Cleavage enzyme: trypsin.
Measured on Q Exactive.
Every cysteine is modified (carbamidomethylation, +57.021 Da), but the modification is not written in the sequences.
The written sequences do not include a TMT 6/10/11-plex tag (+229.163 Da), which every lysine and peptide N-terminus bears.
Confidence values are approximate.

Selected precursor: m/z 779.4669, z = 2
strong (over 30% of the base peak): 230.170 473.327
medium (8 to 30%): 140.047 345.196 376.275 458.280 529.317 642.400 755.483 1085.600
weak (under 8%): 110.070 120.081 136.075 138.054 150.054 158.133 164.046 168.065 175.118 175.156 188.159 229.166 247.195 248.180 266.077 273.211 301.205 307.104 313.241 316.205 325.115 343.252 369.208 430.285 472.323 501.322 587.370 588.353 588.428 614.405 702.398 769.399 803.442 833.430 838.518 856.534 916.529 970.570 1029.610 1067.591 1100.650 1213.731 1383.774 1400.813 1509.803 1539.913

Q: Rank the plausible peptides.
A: DIAILTNDPK
Certainty: 0.99

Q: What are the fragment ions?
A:
230.17 → whole tag
345.20 → b1
376.28 → y1
430.29 → a2
458.28 → b2
473.33 → y2
501.32 → a3
529.32 → b3
588.35 → y3
614.41 → a4
642.40 → b4
702.40 → y4
755.48 → b5
803.44 → y5
838.52 → b6-H2O
856.53 → b6
916.53 → y6
970.57 → b7
1029.61 → y7
1067.59 → b8-H2O
1085.60 → b8
1100.65 → y8
1213.73 → y9

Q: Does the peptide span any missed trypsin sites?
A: No.

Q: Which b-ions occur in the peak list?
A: b1, b2, b3, b4, b5, b6, b7 and b8.

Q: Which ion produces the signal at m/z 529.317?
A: m/z 529.317 is identified as b3, representing the first 3 residues (DIA), charge 1+.

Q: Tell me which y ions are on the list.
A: y1, y2, y3, y4, y5, y6, y7, y8 and y9.